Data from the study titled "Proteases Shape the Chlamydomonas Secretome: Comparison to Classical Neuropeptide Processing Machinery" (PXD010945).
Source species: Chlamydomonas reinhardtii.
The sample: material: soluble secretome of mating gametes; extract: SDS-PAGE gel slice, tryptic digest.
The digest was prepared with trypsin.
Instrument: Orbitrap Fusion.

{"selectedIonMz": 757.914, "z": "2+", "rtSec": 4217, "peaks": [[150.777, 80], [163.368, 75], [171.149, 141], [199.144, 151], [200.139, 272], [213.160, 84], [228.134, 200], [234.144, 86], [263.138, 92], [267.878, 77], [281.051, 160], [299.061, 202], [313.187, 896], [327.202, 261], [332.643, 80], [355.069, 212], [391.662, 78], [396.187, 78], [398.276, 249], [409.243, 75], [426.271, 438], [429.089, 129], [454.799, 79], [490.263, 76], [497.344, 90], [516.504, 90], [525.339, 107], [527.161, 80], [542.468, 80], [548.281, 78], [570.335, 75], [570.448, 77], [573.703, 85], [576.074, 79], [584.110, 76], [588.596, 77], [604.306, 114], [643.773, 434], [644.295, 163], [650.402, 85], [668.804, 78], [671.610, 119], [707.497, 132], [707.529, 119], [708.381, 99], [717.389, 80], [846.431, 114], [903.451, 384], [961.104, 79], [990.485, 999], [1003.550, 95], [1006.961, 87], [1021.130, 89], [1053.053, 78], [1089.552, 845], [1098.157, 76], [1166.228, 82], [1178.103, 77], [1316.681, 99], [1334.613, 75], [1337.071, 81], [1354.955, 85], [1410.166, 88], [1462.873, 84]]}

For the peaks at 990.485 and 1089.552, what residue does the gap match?
It works out to 99.067, which fits valine (V) (residue mass 99.068).

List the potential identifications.
VVNIVSGELNNAASK - 0.99

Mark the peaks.
171.149 a_2, 199.144 b_2, 200.139 int NI-CO, 213.160 int IV, 228.134 int NI, 234.144 y_2, 313.187 b_3, 327.202 int VNI, 398.276 a_4, 409.243 b_4-NH3, 426.271 b_4, 490.263 y_5, 497.344 a_5, 525.339 b_5, 604.306 y_6, 708.381 y_14^2, 717.389 y_7, 846.431 y_8, 903.451 y_9, 990.485 y_10, 1089.552 y_11, 1316.681 y_13

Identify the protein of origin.
serine--tRNA ligase (CHLRE_03g189400v5, A8IRT6), residues 331 to 345.